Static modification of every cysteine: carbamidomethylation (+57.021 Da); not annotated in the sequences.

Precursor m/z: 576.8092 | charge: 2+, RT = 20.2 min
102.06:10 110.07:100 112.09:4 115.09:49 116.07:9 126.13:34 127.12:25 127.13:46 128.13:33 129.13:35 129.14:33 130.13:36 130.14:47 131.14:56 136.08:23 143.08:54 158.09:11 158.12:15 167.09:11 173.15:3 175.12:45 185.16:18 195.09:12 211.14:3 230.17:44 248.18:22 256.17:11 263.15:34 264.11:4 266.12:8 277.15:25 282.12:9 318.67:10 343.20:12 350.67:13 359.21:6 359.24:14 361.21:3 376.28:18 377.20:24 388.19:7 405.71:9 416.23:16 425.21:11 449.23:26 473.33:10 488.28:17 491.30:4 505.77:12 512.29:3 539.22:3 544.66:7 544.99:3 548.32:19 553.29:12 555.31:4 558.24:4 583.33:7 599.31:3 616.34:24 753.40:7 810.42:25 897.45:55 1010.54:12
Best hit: [Carbamyl]-VISGHQEALR
Assignment confidence: 99%
Monoisotopic mass: 1151.6047 Da; Error: -0.8 ppm; Source protein: Malonyl-CoA-acyl carrier protein transacylase, mitochondrial (MCAT, Q8IVS2); Neutral mass: 1151.604 Da; Residues whose order the peaks leave open: A8-L9
Ions assigned: 102.06 imm E | 110.07 imm H | 112.09 imm R-NH3 | 115.09 a1 | 143.08 b1 | 158.09 y1-NH3 | 167.09 internal-GH-CO | 175.12 y1 | 195.09 internal-GH | 256.17 b2 | 264.11 internal-SGH-H2O | 266.12 internal-HQ | 282.12 internal-SGH | 343.20 b3 | 359.24 y3 | 377.20 y6^2+ | 405.71 y7^2+ | 449.23 y8^2+ | 488.28 y4 | 505.77 y9^2+ | 599.31 y5-NH3 | 616.34 y5 | 753.40 y6 | 810.42 y7 | 897.45 y8 | 1010.54 y9

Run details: Derived from Homo sapiens. Conditions of this sample: strain: U1810; material: lung cancer cell line cells; time: 32 h after transfection; method: TMT-10plex, HiRIEF, Q Exactive. Protease for the digest: trypsin. Fragmentation type: HCD.